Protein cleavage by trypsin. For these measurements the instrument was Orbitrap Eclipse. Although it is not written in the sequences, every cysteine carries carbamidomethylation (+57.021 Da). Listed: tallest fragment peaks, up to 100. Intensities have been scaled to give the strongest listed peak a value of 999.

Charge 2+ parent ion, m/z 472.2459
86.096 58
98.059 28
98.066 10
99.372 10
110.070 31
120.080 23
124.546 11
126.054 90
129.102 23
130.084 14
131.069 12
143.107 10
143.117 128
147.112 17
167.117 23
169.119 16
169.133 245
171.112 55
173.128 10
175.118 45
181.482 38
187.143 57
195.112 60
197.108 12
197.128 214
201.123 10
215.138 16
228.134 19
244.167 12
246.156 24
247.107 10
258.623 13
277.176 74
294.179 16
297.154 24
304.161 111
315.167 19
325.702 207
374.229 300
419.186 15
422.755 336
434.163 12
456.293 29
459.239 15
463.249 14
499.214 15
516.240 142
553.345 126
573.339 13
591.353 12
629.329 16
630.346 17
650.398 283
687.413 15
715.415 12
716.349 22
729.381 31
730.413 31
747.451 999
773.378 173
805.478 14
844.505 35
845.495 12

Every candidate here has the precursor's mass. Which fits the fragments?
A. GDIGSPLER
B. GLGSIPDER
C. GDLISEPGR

Chosen: B (GLGSIPDER).

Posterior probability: 99%
Annotation:
| m/z | ion |
|---|---|
| 86.096 | immonium L/I |
| 143.117 | a(2) |
| 171.112 | b(2) |
| 175.118 | y(1) |
| 228.134 | b(3) |
| 258.623 | y(4)^2+ |
| 297.154 | b(4)-H2O |
| 304.161 | y(2) |
| 315.167 | b(4) |
| 419.186 | y(3) |
| 499.214 | y(4)-NH3 |
| 516.240 | y(4) |
| 629.329 | y(5) |
| 716.349 | y(6) |
| 773.378 | y(7) |